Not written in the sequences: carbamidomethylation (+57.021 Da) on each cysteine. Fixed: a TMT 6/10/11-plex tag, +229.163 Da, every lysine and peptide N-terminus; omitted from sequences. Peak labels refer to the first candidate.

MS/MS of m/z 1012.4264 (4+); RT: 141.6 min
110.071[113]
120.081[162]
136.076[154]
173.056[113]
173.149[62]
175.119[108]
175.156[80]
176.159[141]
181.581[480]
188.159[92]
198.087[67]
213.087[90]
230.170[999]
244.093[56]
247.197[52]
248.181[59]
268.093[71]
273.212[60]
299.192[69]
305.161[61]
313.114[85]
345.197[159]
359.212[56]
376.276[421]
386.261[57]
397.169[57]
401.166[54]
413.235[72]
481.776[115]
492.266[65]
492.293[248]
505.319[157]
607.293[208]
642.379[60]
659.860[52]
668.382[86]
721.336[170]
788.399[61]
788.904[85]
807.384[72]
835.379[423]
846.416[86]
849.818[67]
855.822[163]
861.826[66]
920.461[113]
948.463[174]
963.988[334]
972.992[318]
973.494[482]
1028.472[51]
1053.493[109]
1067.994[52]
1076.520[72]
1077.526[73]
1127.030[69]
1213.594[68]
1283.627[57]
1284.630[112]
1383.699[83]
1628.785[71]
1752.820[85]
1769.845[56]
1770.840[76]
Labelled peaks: y1 at 376.276, y2 at 505.319, y3 at 642.379, y10++ at 788.399, b1 at 345.197, b2 at 492.266, b3 at 607.293, b4 at 721.336, b5 at 835.379, b6 at 948.463, b7 at 1076.520, a5 at 807.384, immonium H at 110.071, immonium F at 120.081, immonium Y at 136.076, tag ion at 230.170, y10++ isotope at 788.904, b7 isotope at 1077.526
Proposed sequence: DFDNNIQDT(ph)NLFS(ph)S(ph)EFDEELNEYRHEK [65%]; else DFDNNIQDT(ph)NLFS(ph)SEFDEELNEY(ph)RHEK [5%]
Measured neutral mass: 4045.676 Da

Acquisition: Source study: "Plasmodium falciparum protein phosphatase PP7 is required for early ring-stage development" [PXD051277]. The sample derives from Plasmodium falciparum 3D7. Experimental condition: strain: 3D7 DiCre PP7-HA:loxP; material: schizonts (saponin-lysed parasite pellet); medium: RPMI 1640 with Albumax II in human erythrocytes; extract: SMOAC phosphopeptide enrichment, basic reversed-phase fractionation; tmt channels: vehicle (DMSO) vs rapamycin-induced PP7 disruption, 5 each; fraction: fraction 4. Proteolysis was carried out with trypsin. The mass spectrometer used was Orbitrap Eclipse, with HCD as the fragmentation method.